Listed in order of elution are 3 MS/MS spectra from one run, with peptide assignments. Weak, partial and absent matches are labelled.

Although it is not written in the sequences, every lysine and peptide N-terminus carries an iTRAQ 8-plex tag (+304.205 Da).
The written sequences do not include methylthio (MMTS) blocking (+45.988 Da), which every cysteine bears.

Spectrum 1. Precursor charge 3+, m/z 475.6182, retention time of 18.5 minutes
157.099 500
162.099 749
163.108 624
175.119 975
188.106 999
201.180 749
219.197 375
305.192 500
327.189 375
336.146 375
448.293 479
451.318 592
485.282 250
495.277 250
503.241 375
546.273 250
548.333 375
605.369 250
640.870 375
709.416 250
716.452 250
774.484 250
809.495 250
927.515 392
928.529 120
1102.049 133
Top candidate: unidentified
Observed mass: 1423.833 Da

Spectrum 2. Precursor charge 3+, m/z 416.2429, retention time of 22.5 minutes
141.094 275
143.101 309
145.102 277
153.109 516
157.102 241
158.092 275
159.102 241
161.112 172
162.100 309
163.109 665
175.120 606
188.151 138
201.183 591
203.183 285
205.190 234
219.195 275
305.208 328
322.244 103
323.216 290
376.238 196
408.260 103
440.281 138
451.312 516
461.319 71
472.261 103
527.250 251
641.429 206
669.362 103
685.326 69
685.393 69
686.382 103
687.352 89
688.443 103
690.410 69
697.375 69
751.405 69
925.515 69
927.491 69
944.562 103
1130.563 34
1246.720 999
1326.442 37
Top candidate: unassigned
Observed mass: 1245.707 Da

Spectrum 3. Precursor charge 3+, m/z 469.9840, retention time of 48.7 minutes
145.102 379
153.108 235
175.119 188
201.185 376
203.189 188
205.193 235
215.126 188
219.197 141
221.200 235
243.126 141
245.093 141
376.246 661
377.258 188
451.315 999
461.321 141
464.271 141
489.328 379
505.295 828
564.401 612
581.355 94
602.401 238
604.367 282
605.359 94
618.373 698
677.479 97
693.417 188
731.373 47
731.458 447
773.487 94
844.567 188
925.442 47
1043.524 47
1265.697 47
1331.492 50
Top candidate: AEIILLK (70%)
Observed mass: 1406.930 Da
Peaks accounted for:
145.102 379 none
153.108 235 none
175.119 188 none
201.185 376 none
203.189 188 none
205.193 235 none
215.126 188 none
219.197 141 none
221.200 235 none
243.126 141 none
245.093 141 none
376.246 661 b1
377.258 188 none
451.315 999 y1
461.321 141 none
464.271 141 none
489.328 379 none
505.295 828 b2
564.401 612 y2
581.355 94 none
602.401 238 none
604.367 282 none
605.359 94 none
618.373 698 b3
677.479 97 y3
693.417 188 none
731.373 47 none
731.458 447 b4
773.487 94 none
844.567 188 none
925.442 47 none
1043.524 47 none
1265.697 47 none
1331.492 50 none

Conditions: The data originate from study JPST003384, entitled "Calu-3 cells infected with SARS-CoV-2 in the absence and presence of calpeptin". The sample material stems from Homo sapiens. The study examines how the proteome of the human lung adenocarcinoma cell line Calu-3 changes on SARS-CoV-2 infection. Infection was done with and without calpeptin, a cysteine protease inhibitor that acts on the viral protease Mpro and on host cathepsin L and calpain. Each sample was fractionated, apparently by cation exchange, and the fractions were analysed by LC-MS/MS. Recorded for this sample: strain: Calu-3; material: cells. Cleavage enzyme: trypsin. For these measurements the instrument was TripleTOF 5600.